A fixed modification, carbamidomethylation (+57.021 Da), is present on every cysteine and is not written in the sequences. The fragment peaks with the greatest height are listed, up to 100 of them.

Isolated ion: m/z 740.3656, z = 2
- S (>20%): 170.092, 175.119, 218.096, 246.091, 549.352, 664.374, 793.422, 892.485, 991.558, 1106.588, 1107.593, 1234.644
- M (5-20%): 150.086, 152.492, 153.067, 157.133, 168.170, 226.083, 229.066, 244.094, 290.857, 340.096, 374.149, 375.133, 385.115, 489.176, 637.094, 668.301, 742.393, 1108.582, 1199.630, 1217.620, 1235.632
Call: NMQDVVEDFKVR
Est. probability: 0.99
Other candidates: none close
Monoisotopic mass: 1478.7188 Da | Share of listed intensity explained: 79% | Cleavages seen: 8 of 11 | Observed mass: 1478.717 Da
Interpreted peaks:
175.119 y1
218.096 a2
229.066 b2-NH3
244.094 int(QD)
246.091 b2
374.149 b3
375.133 int(MQD)
489.176 b4
549.352 y4
664.374 y5
793.422 y6
892.485 y7
991.558 y8
1106.588 y9
1107.593 y9 M+1
1217.620 y10-NH3
1234.644 y10

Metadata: organism=Homo sapiens. Experimental condition: strain: A431; material: epidermoid carcinoma cells. The sample was digested using trypsin. Dissociation method: HCD.